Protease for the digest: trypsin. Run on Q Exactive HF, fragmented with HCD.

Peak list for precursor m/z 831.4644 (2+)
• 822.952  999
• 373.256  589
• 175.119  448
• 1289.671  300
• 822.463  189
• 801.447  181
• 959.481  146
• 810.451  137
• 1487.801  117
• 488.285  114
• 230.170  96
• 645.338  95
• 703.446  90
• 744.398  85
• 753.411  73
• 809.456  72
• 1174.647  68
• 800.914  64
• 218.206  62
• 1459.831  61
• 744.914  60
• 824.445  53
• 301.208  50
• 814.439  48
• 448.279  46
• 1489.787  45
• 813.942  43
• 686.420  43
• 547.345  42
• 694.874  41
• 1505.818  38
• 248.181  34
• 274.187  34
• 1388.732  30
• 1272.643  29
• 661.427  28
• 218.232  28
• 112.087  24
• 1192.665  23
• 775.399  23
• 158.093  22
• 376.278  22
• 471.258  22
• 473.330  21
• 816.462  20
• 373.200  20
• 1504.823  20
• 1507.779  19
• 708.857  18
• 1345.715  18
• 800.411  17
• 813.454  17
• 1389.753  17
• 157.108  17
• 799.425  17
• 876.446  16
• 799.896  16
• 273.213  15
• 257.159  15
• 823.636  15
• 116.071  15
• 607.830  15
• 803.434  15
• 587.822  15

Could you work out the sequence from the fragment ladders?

Converting the precursor at m/z 831.4644 (2+) to neutral mass gives 1660.914 Da.

From the C-terminus, the y series, with water plus one proton (19.018) as its origin:
y1 175.119: +156.101 = R
y2 274.187: +99.068 = V
y3 373.256: +99.069 = V
y4 488.285: +115.029 = D
y? 775.399: +287.114 = perhaps T + W (order unknown)
y? 959.481: +184.082 = perhaps P + S (order unknown)
End of the y ladder to MH+: 702.44 = a gap, left open

Beginning at a proton (1.007), read the b ions from the N-terminus:
b1 301.208: +300.201 = A with the terminal +229.16
b2 448.279: +147.071 = F
b3 547.345: +99.066 = V
b4 703.446: +156.101 = R
b? 1174.647: +471.201 = a gap, left open
b? 1289.671: +115.024 = D
b? 1388.732: +99.061 = V
b? 1487.801: +99.069 = V
From the last b ion to the whole peptide (MH+, less water): 156.11 = R

Reading, N- to C-terminus: (+229.16)-AFVR<184.082><287.114>DVVR (unresolved stretches are given as masses).

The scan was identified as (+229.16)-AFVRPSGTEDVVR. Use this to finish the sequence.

184.082 = PS (calculated 184.085)
287.114 = GTE (calculated 287.112)
Its calculated mass is 1660.910 Da, and the precursor gives 1660.914.

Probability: 0.99
Peak labels: R-NH3 immonium (112.09); y1-H2O (157.11); y1-NH3 (158.09); y1 (175.12); intact tag (230.17); y2-NH3 (257.16); a1 (273.21); y2 (274.19); b1 (301.21); y3 (373.26); b2 (448.28); y4-NH3 (471.26); y4 (488.29); b3 (547.35); b9²⁺ (587.82); y11²⁺ (607.83); b10²⁺ (645.34); b4-NH3 (686.42); b11²⁺ (694.87); b4 (703.45); y7 (775.40); p-H2O²⁺ (822.46); p-NH3²⁺ (822.95); y9 (959.48); b9 (1174.65); b10-NH3 (1272.64); b10 (1289.67); b11 (1388.73); b12 (1487.80)